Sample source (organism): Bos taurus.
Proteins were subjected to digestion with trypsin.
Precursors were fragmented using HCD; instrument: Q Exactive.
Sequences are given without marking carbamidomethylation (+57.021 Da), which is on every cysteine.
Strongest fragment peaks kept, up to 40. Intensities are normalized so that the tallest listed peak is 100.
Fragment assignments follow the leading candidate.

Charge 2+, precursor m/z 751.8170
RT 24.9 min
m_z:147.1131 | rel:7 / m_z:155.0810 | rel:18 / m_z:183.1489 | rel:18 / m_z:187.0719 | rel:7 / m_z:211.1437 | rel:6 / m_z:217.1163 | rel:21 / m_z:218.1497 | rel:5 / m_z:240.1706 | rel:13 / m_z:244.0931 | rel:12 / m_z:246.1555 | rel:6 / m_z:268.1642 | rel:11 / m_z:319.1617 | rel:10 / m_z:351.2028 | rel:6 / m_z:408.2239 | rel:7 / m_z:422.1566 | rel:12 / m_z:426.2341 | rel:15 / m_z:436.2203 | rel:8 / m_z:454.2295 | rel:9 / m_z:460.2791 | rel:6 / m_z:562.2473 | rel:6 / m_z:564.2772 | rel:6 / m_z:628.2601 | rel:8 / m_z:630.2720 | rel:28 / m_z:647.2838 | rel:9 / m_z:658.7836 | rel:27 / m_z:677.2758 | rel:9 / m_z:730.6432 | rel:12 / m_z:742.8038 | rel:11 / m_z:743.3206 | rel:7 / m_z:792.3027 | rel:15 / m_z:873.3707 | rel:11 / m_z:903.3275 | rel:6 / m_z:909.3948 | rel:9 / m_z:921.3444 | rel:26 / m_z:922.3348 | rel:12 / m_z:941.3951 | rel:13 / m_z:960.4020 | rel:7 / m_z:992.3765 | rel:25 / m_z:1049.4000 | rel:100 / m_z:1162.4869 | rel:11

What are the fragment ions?
y1 at 147.1131; y3 at 319.1617; y5 at 562.2473; y6 at 677.2758; y7 at 792.3027; y8 at 921.3444; y9 at 992.3765; y10 at 1049.4000; y11 at 1162.4869; y12++ at 630.2720; y13++ at 658.7836; b2 at 187.0719; b3 at 244.0931; b5 at 454.2295; b10 at 941.3951; y8-H2O at 903.3275; b5-H2O at 436.2203; b7-H2O at 564.2772; a5 at 426.2341; precursor-H2O++ at 742.8038; internal-GP at 155.0810; internal-PI-CO at 183.1489; internal-PI at 211.1437; internal-GPI at 268.1642

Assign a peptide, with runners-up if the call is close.
GEGPIGAEDDNEGDK - secure

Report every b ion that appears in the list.
b2, b3, b5 and b10.

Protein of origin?
Eukaryotic translation initiation factor 5B (EIF5B, F1N6Y7), residues 300 to 314.

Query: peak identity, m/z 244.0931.
Peak at m/z 244.0931, assigned b3: the first 3 residues (GEG), charge 1+.